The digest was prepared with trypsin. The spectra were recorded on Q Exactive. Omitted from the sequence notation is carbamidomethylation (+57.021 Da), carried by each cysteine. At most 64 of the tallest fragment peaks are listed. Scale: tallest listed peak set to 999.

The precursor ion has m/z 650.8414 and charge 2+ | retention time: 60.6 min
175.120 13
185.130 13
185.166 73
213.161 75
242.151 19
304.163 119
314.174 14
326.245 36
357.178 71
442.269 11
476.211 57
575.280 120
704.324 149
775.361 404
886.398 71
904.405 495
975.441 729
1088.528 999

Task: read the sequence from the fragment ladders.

Precursor m/z 650.8414, charge 2+, neutral mass 1299.668 Da.

Take water plus a proton (19.018) as the start and read the y series from the C-terminus:
y1 175.120: +156.102 = R
y2 304.163: +129.043 = E
y4 476.211: +172.048 = possibly D + G (order not shown)
y5 575.280: +99.069 = V
y6 704.324: +129.044 = tentatively E
y7 775.361: +71.037 = A
y8 904.405: +129.044 = E
y9 975.441: +71.036 = A
y10 1088.528: +113.087 = L/I
MH+ exceeds the last y ion by 212.15, corresponding to possibly L/I + V (order not shown)

The b ladder begins at 1.007 (a proton) and is read from the N-terminus:
b2 213.161: +212.154 = possibly L/I + V (order not shown)
b3 326.245: +113.084 = L/I

Putting the steps together: [gap 212.154]LAEA[gap 129.044]V[gap 172.048]ER. This is not a full sequence. Read L as L or I.

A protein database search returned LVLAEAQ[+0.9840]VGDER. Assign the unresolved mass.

- LV: calculated 212.152, observed 212.154
- Q[+0.9840]: calculated 129.043, observed 129.044
- GD: calculated 172.048, observed 172.048
Calculated mass 1299.667 Da; observed 1299.668 Da.

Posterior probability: 99%
Ion assignments: 175.12 = y1, 185.13 = LA internal, 185.17 = a2, 213.16 = b2, 304.16 = y2, 314.17 = LAE internal, 326.25 = b3, 357.18 = AQ[+0.9840]VG internal, 476.21 = y4, 575.28 = y5, 704.32 = y6, 775.36 = y7, 886.40 = y8-H2O, 904.41 = y8, 975.44 = y9, 1088.53 = y10